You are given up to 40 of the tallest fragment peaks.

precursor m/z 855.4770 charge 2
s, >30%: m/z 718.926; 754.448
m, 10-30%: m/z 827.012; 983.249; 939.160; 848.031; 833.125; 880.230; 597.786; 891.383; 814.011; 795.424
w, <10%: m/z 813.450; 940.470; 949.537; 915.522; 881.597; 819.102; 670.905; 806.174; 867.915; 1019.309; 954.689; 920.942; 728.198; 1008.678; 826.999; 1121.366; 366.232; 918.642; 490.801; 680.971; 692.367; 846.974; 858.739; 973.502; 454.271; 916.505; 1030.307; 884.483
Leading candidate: SDAPPLTLDGIKDRVL - 60%
Explained peaks: 915.52 -> y8; 718.93 -> y13++; 754.45 -> y14++; 795.42 -> b8; 846.97 -> precursor-NH3++

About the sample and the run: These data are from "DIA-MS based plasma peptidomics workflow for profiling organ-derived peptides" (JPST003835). Species of origin: Mus musculus. Recorded for this sample: material: kidney; extract: endogenous peptide extract. Take into account that no protease digestion was applied to these peptides. Recorded on timsTOF HT.